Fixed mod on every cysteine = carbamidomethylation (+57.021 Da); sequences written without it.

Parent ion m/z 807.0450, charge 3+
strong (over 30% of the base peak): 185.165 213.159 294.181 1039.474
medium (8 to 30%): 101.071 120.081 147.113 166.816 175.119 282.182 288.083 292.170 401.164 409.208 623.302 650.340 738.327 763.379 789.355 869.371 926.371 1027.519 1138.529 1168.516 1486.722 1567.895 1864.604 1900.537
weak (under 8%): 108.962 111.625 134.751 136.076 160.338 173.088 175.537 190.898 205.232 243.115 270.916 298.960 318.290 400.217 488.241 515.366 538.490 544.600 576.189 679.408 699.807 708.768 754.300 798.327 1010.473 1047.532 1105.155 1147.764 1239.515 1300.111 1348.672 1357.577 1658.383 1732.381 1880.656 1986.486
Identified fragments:
| m/z | ion |
|---|---|
| 101.071 | Q immonium |
| 120.081 | F immonium |
| 147.113 | y1 |
| 185.165 | a2 |
| 213.159 | b2 |
| 282.182 | b3-18 |
| 294.181 | y2 |
| 409.208 | y3 |
| 623.302 | y5 |
| 738.327 | y6 |
| 869.371 | y7 |
| 1010.473 | b10 |
| 1039.474 | y9 |
| 1138.529 | b11 |
| 1168.516 | y10 |
Plausible peptides:
- VLSANADHMAQIEGLMDDVDFK 0.99
Calculated mass: 2418.1195 Da; Precursor error: -2.6 ppm; Cleavages seen: 11 of 21; Source protein: Hypoxia up-regulated protein 1 (HYOU1, Q9Y4L1); Taxon: Homo sapiens; Precursor neutral mass: 2418.113 Da

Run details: Sample source (organism): Homo sapiens. Recorded for this sample: clinical group: histologically normal; time: adult; material: monocytes; extract: basic reversed-phase peptide fractionation; method: basic reversed-phase fractionation, LTQ Orbitrap Velos; fraction: 11. Fragmentation | HCD.